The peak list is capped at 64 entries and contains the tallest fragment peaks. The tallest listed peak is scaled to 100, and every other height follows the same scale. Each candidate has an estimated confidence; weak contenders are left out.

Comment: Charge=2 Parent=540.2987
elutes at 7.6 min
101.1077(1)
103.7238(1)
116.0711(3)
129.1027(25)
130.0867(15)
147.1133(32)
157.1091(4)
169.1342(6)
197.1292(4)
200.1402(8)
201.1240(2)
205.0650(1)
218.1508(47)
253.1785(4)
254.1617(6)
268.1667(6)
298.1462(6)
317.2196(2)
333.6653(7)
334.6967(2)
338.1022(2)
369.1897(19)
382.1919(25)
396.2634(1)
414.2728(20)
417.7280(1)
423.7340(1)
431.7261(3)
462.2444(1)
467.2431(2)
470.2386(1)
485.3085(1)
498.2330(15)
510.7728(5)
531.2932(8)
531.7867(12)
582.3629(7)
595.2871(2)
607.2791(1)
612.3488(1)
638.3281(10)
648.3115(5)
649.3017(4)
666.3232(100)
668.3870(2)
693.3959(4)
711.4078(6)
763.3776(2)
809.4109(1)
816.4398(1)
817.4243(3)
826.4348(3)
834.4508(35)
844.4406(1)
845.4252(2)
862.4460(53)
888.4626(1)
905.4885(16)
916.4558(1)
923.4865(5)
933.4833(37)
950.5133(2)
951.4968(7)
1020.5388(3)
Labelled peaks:
y1 +K: 147.1133
y2 +A: 218.1508
y3 +V: 317.2196
y4 +P: 414.2728
y5 +A: 485.3085
y6 +P: 582.3629
y7 +E: 711.4078
y8 +D: 826.4348
y9 +P: 923.4865
y9++: 462.2444
b2 +RP: 254.1617
b3 +D: 369.1897
b4 +E: 498.2330
b5 +P: 595.2871
b5++: 298.1462
b6 +A: 666.3232
b6++: 333.6653
b7 +P: 763.3776
b7++: 382.1919
b8 +V: 862.4460
b8++: 431.7261
b9 +A: 933.4833
b9++: 467.2431
y1-H2O: 129.1027
y1-NH3: 130.0867
y2-H2O: 200.1402
y2-NH3: 201.1240
y4-H2O: 396.2634
y7-H2O: 693.3959
y8-NH3: 809.4109
b6-H2O: 648.3115
b6-NH3: 649.3017
b8-H2O: 844.4406
b8-NH3: 845.4252
b9-NH3: 916.4558
a4: 470.2386
a6: 638.3281
a8: 834.4508
a9: 905.4885
p-H2O++: 531.2932
p-NH3++: 531.7867
internal-PV-CO: 169.1342
internal-PV: 197.1292
internal-APV: 268.1667
internal-PDEPAP: 607.2791
imm(K): 101.1077
Sequence: RPDEPAPVAK
Posterior probability: 0.99
Mods: none | Chemical formula: C47H78N14O15 | Calculated monoisotopic mass: 1078.5771 Da | Error: +5.3 ppm | Organism: Nitratidesulfovibrio vulgaris | Neutral mass: 1078.583 Da | Residues the ladder does not order: none

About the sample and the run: Species listed for the study: Nitratidesulfovibrio vulgaris str. Hildenborough and Methanococcus maripaludis S2. Sample conditions: material: whole cells; medium: CCMA medium, anaerobic, 37 °C; time: stationary phase. Digestion: trypsin. Precursors were fragmented using HCD; instrument: Orbitrap Exploris 480.